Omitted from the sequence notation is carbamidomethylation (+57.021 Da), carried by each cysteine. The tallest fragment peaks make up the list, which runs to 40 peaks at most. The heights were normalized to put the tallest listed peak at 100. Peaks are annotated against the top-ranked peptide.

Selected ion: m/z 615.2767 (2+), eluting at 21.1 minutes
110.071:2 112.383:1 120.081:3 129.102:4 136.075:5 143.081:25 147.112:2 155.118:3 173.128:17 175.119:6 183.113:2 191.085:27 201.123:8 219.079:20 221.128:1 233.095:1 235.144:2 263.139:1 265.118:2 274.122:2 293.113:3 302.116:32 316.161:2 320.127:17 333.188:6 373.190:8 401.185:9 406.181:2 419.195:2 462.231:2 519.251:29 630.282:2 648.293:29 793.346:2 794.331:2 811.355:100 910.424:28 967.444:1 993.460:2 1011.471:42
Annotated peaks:
175.119 y1 +R
333.188 y3 +SA
462.231 y4 +E
519.251 y5 +G
648.293 y6 +E
811.355 y7 +Y
406.181 y7++
910.424 y8 +V
1011.471 y9 +T
219.079 b2 +SM
320.127 b3 +T
419.195 b4 +V
316.161 y3-NH3
630.282 y6-H2O
793.346 y7-H2O
794.331 y7-NH3
993.460 y9-H2O
302.116 b3-H2O
401.185 b4-H2O
191.085 a2
173.128 int. TV-CO
183.113 int. TV-H2O
201.123 int. TV
233.095 int. MT
235.144 int. VY-CO
263.139 int. VY
265.118 int. YE-CO
293.113 int. YE
136.075 Y immonium
Proposed peptide: SMTVYEGESAR
P(correct): 99%
Modified residues: none
Elemental formula: C50H80N14O20S
Calculated mass: 1228.5394 Da
Share of listed intensity explained: 88%
From protein: Titin (TTN, Q8WZ42)
Species: Homo sapiens
Measured neutral mass: 1228.539 Da
Residues whose order the peaks leave open: S1-M2, S9-A10

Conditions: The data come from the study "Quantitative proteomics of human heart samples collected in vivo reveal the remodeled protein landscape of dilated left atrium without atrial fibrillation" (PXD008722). The sample was sourced from Homo sapiens. The proteins underwent trypsin digestion. The mass spectrometer used was Q Exactive, with HCD as the fragmentation method.